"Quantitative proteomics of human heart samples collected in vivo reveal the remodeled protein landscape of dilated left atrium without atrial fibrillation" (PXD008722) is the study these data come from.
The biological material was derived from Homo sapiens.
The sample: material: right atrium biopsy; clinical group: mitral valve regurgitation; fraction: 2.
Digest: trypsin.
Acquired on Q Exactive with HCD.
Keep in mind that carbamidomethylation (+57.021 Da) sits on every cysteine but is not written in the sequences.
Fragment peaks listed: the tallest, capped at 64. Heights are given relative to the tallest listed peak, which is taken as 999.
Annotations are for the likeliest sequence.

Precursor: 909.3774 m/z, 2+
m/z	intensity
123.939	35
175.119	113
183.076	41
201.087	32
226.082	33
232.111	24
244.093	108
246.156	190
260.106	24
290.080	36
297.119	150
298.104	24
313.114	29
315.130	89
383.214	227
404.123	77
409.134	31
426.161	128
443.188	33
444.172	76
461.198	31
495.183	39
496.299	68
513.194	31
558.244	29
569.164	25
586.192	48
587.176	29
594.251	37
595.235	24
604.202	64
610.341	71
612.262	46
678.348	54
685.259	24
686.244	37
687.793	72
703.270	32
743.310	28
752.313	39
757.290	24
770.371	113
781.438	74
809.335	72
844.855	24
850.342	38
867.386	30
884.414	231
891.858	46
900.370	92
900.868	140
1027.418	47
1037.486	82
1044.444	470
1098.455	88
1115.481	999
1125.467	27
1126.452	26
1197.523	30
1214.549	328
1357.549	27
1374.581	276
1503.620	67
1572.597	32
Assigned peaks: 175.119 (y(1) +R), 246.156 (y(2) +A), 383.214 (y(3) +H), 496.299 (y(4) +L), 610.341 (y(5) +N), 770.371 (y(6) +C), 884.414 (y(7) +N), 1044.444 (y(8) +C), 1115.481 (y(9) +A), 558.244 (y(9)^2), 1214.549 (y(10) +V), 1374.581 (y(11) +C), 687.793 (y(11)^2), 1503.620 (y(12) +E), 752.313 (y(12)^2), 809.335 (y(13)^2 +N), 844.855 (y(14)^2 +A), 201.087 (b(2) +EA), 315.130 (b(3) +N), 444.172 (b(4) +E), 604.202 (b(5) +C), 703.270 (b(6) +V), 1572.597 (b(13)), 867.386 (y(7)-NH3), 1027.418 (y(8)-NH3), 1098.455 (y(9)-NH3), 1197.523 (y(10)-NH3), 1357.549 (y(11)-NH3), 743.310 (y(12)-H2O^2), 183.076 (b(2)-H2O), 297.119 (b(3)-H2O), 298.104 (b(3)-NH3), 426.161 (b(4)-H2O), 586.192 (b(5)-H2O), 587.176 (b(5)-NH3), 685.259 (b(6)-H2O), 686.244 (b(6)-NH3), 900.370 (prec-H2O^2), 900.868 (prec-NH3^2), 226.082 (int. NE-H2O), 232.111 (int. CV-CO), 244.093 (int. NE), 260.106 (int. CV), 290.080 (int. EC), 404.123 (int. NEC)
Proposed sequence: EANECVACNCNLHAR (very high, 99%)
Modified residues: only the fixed ones | Elemental formula: C69H112N26O26S3 | Mass error: -0.0 ppm | Intensity explained: 87% | Backbone bonds with an ion: 14 of 14 | From protein: Netrin-1 (NTN1, O95631) | Protein positions: 334-348 | Organism: Homo sapiens | Stretches of unproven order: none